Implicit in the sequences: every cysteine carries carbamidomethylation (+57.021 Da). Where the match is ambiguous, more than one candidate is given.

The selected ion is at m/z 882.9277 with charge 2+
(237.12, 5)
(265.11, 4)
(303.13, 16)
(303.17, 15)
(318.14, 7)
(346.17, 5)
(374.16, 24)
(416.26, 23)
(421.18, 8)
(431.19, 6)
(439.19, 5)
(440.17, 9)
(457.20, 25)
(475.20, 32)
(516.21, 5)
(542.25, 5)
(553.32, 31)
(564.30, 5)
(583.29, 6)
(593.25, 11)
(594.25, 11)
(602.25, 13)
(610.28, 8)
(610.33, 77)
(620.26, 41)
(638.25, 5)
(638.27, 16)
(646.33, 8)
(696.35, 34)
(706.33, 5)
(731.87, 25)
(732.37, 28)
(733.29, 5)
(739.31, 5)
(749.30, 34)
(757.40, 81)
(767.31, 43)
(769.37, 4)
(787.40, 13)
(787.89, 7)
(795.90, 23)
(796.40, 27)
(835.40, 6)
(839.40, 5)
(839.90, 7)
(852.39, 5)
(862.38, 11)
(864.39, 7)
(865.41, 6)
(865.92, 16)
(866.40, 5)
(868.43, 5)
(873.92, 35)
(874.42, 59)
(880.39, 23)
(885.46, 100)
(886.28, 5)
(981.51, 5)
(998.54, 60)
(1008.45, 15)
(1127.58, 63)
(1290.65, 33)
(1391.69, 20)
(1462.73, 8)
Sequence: SSQATYEIQFGHLQR (99%)
PTMs: none; Mass error: -10.3 ppm; Share of listed intensity explained: 84%; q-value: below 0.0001; Observed mass: 1763.841 Da
Ion assignments: 303.17 y2, 416.26 y3, 553.32 y4, 610.33 y5, 757.40 y6, 885.46 y7, 998.54 y8, 1127.58 y9, 564.30 y9^2+, 1290.65 y10, 1391.69 y11, 696.35 y11^2+, 1462.73 y12, 731.87 y12^2+, 795.90 y13^2+, 303.13 b3, 374.16 b4, 475.20 b5, 638.27 b6, 767.31 b7, 880.39 b8, 1008.45 b9, 868.43 y7-NH3, 981.51 y8-NH3, 457.20 b5-H2O, 620.26 b6-H2O, 749.30 b7-H2O, 862.38 b8-H2O, 610.28 a6, 873.92 prec-H2O^2+, 874.42 prec-NH3^2+, 237.12 int. TY-CO, 265.11 int. TY, 732.37 y12^2+ 13C, 796.40 y13^2+ 13C

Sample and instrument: Experimental condition: organism: Macaca fascicularis; material: sperm. Digestion enzyme: trypsin. Spectra were acquired on timsTOF Pro.